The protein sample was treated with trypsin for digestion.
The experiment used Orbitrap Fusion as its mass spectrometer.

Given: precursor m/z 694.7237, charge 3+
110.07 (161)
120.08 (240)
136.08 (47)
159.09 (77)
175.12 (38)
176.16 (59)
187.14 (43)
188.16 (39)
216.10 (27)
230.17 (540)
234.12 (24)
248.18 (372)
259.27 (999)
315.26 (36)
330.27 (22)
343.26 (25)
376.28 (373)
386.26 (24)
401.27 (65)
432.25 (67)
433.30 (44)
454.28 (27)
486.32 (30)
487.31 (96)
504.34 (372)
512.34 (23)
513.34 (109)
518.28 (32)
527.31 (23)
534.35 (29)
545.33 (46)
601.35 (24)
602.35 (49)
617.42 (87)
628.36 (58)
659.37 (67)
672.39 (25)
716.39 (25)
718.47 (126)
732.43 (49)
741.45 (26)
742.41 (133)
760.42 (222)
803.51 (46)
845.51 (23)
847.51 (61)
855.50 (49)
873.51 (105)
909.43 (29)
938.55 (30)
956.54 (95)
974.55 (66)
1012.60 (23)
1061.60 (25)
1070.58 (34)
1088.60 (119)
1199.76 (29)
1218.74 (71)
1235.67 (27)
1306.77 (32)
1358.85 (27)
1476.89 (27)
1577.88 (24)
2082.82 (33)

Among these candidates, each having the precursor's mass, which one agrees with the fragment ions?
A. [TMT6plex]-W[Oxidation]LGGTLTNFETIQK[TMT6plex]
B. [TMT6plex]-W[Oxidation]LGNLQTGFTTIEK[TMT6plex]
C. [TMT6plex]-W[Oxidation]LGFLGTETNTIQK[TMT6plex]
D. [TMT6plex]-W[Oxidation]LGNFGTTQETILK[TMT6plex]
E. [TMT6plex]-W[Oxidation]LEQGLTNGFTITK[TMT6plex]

Answer: A

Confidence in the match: good, 90%
Assignments: 376.28 y1 | 504.34 y2 | 617.42 y3 | 718.47 y4 | 847.51 y5 | 432.25 b1 | 545.33 b2 | 602.35 b3 | 659.37 b4 | 760.42 b5 | 873.51 b6 | 974.55 b7 | 1088.60 b8 | 1235.67 b9 | 486.32 y2-H2O | 487.31 y2-NH3 | 742.41 b5-H2O | 855.50 b6-H2O | 956.54 b7-H2O | 1070.58 b8-H2O | 732.43 a5 | 845.51 a6 | 216.10 int. TN | 120.08 imm(F) | 159.09 imm(W) | 230.17 intact tag